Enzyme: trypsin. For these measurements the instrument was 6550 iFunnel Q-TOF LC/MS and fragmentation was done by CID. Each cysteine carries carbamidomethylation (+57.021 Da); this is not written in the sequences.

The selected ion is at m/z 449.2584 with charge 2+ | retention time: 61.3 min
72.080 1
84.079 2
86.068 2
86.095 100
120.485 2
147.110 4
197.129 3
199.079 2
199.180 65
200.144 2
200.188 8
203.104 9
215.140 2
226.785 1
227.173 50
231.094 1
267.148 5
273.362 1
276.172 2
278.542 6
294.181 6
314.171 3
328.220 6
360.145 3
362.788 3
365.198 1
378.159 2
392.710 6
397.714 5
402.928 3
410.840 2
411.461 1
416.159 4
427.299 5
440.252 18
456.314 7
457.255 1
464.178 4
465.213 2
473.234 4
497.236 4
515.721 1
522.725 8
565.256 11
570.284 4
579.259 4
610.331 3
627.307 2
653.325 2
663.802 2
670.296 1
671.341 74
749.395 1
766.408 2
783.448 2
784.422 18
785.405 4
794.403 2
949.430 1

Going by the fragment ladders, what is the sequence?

Charge 2+ and m/z 449.2584 put the neutral mass of the precursor at 896.502 Da.

From a start of water plus a proton (19.018), the y ions read from the C-terminal end:
y1 147.110: +128.092 = K
y2 294.181: +147.071 = F
y4 570.284: +276.103 = a gap that may be E + F (this step gives no order)
y5 671.341: +101.057 = T
y6 784.422: +113.081 = L/I
What remains between the final y ion and the whole peptide (MH+)? 113.09 = L/I

Take a proton (1.007) as the start and read the b series from the N-terminus:
b2 227.173: +226.166 = perhaps L/I + L/I
b3 328.220: +101.047 = T
b4 457.255: +129.035 = E
Subtract the last b ion from the whole peptide (MH+, less water): 422.24 = a gap that this step does not resolve

From b 457.255, y 294.181 and the neutral mass: 147.08 = F

ILTEFFK matches; calculated mass 896.501 Da. Note that the steps do not separate L from I.

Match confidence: highly likely, 90%
Assignments:
147.11  y1
294.18  y2
570.28  y4
671.34  y5
784.42  y6
392.71  y6++
227.17  b2
328.22  b3
457.26  b4
653.33  y5-H2O
766.41  y6-H2O
199.18  a2
440.25  prec-H2O++
231.09  int TE
84.08  imm K-NH3
86.10  imm L/I